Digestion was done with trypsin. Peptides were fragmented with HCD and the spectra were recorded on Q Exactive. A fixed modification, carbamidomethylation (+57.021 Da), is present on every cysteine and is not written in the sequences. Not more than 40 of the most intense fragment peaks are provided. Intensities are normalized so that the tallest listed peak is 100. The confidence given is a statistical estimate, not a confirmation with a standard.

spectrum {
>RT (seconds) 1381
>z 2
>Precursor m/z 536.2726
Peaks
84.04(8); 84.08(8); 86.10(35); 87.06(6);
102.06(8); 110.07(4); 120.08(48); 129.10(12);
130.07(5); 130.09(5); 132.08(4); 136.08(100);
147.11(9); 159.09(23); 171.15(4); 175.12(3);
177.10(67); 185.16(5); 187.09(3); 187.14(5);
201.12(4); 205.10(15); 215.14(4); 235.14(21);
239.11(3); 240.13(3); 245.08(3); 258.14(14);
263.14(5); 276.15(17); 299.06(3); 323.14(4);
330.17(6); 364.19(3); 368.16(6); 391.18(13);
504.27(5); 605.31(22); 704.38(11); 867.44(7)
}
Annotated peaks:
147.11  y1 +K
276.15  y2 +E
391.18  y3 +D
504.27  y4 +L
605.31  y5 +T
704.38  y6 +V
867.44  y7 +Y
205.10  b2 +GF
368.16  b3 +Y
129.10  y1-H2O
130.09  y1-NH3
258.14  y2-H2O
187.09  b2-H2O
177.10  a2
187.14  TL-CO internal
201.12  VT internal
215.14  TL internal
235.14  YV-CO internal
245.08  DE internal
263.14  YV internal
330.17  TLD internal
364.19  YVT internal
84.04  immonium E-H2O
84.08  immonium K-NH3
86.10  immonium L/I
102.06  immonium E
120.08  immonium F
136.08  immonium Y
Top candidate: GFYVTLDEK
Assignment confidence: 99%
Alternative assignments: none
Modifications: none | Mass error: +2.1 ppm | Cleavages seen: 7 of 8 | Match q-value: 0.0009 | Residues whose order the peaks leave open: G1-F2